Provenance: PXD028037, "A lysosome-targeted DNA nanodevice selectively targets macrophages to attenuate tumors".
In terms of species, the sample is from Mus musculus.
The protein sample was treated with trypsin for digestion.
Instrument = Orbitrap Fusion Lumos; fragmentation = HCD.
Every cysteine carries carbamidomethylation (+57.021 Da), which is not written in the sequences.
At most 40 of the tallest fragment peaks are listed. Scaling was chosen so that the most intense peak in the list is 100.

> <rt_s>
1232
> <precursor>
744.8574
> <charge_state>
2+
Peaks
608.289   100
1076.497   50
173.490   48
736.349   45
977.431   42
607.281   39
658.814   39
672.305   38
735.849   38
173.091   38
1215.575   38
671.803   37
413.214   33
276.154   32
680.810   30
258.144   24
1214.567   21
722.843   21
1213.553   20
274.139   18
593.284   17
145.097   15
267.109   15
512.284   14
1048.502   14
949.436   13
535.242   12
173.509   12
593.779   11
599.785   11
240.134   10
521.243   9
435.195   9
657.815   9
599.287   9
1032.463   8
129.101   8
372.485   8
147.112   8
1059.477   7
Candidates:
#1 TATPQQAQEVHEK plus a sodium ion in place of a proton (+21.982 Da), site not determined 0.90
Protein: Triosephosphate isomerase (Tpi1, P17751); Species: Mus musculus; Neutral mass: 1487.700 Da
Peak identities:
ion	m/z
y10++	608.289
b10	1076.497
precursor-NH3++	736.349
b9	977.431
b11++	607.281
y11++	658.814
b12++ 13C	672.305
precursor-H2O++	735.849
b2	173.091
y10	1215.575
b12++	671.803
y3	413.214
y2	276.154
y2-H2O	258.144
b11 13C	1214.567
b11	1213.553
b3	274.139
a2	145.097
int HE	267.109
y4	512.284
a10	1048.502
a9	949.436
y10-H2O++ 13C	599.785
y10-H2O++	599.287
y1-H2O	129.101
y1	147.112
b10-NH3	1059.477